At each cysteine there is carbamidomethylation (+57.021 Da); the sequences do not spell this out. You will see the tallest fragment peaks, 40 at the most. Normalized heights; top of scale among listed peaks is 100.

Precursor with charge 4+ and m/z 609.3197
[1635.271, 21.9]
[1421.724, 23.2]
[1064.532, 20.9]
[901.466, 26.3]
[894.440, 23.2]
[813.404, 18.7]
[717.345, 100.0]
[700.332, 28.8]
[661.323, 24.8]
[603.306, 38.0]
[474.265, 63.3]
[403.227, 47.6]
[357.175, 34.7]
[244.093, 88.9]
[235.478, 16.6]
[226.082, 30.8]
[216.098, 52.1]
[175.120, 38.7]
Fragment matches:
175.120 y1
403.227 y3
474.265 y4
603.306 y5
717.345 y6
901.466 y8
244.093 b2
357.175 b3
661.323 b13^2
700.332 y6-17
813.404 y7-17
226.082 b2-18
1064.532 b21-17^2
216.098 a2
Shortlist:
1. NELSVDEAALHAAVIAINEAIDR | fairly confident
PTMs: none | Elemental formula: C104H172N30O37 | Error: -0.1 ppm | Explained intensity: 88% | Backbone bonds with an ion: 9 of 22 | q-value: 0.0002 | Protein's organism: Homo sapiens | Observed mass: 2433.250 Da

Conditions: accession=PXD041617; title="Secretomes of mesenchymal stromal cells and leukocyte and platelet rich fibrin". Sample origin: Homo sapiens. Sample details: material: L-PRF conditioned medium; extract: conditioned medium, 3 kDa ultrafiltration. Cleaved with trypsin. Which instrument and fragmentation? LTQ Orbitrap Elite and HCD.